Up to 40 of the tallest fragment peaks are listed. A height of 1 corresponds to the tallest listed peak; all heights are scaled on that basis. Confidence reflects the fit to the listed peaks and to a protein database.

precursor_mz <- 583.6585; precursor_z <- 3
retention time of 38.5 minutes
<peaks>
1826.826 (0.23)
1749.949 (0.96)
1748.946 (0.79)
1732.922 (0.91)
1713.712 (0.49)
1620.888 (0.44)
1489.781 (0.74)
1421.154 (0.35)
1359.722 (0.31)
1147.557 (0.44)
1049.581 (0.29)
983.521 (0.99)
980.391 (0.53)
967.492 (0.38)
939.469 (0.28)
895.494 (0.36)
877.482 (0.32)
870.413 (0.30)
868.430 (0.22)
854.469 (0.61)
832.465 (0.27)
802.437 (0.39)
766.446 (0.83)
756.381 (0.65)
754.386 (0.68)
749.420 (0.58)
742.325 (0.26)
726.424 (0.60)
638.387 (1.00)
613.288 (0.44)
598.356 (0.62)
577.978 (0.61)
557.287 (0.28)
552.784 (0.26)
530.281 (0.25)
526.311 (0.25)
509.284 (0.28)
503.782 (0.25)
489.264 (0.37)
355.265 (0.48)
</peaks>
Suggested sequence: KLIQDQQEQIQHLK (confidence 0.99)
Elemental formula: C76H129N23O24
Error: -2.5 ppm
Share of listed intensity explained: 57%
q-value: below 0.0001
Species: Homo sapiens
Precursor neutral mass: 1747.954 Da
Fragment ions:
  355.265 b3
  577.978 p-17^3
  598.356 b5
  638.387 y5
  726.424 b6
  749.420 y6-17
  754.386 y12^2
  766.446 y6
  802.437 y13-17^2
  854.469 b7
  877.482 y7-18
  895.494 y7
  983.521 b8
  1489.781 b12
  1620.888 y13
  1748.946 p
  1749.949 p isotope

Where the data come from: The sample was prepared from Homo sapiens. Experimental condition: material: esophageal biopsy. Protease: trypsin. MS used: timsTOF Pro 2.